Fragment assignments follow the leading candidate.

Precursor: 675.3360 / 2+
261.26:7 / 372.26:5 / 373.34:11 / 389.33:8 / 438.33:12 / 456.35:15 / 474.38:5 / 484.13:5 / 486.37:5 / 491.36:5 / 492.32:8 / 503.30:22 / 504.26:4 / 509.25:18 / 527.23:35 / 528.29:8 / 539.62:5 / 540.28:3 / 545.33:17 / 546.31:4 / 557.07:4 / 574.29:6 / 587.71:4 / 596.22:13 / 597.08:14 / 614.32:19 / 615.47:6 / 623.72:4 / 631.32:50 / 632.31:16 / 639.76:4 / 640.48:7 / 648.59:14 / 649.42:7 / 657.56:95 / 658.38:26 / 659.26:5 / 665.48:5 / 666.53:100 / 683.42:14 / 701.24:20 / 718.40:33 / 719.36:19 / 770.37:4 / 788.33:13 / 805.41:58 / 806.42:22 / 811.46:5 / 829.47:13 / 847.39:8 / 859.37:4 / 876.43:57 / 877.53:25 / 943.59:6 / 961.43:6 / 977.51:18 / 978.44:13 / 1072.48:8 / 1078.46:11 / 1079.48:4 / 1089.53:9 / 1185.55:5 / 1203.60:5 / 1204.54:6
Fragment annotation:
ion	m/z
y2 +NK	261.26
y3 +Q	389.33
y4 +N	503.30
y5 +A	574.29
y6 +G	631.32
y7 +S	718.40
y8 +S	805.41
y9 +A	876.43
y10 +T	977.51
y11 +T	1078.46
b4	373.34
b5 +T	474.38
b6 +A	545.33
b10	847.39
b11 +N	961.43
b12 +Q	1089.53
b13 +N	1203.60
y3-NH3	372.26
y8-NH3	788.33
y9-NH3	859.37
b5-H2O	456.35
b6-H2O	527.23
b10-H2O	829.47
b11-H2O	943.59
b12-NH3	1072.48
b13-H2O	1185.55
b7-H2O or y6-NH3	614.32
parent-H2O++	666.53
y4 iso1	504.26
b6-H2O iso1	528.29
b6 iso1	546.31
y8 iso1	806.42
y9 iso1	877.53
y10 iso1	978.44
y11 iso1	1079.48
Candidates:
* GTLTTASSGANQNK [almost certain, 99%]
Mods: none | Elemental formula: C53H92N18O23 | Theoretical neutral mass: 1348.6583 Da | Precursor error: -0.6 ppm | Cleavages seen: 11 of 13 | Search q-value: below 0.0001 | Neutral mass: 1348.657 Da

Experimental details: The study covers Bathymodiolus thermophilus and Bathymodiolus azoricus. The peptides result from digestion with trypsin. MS2 resolution: low (0.5 m/z tolerance).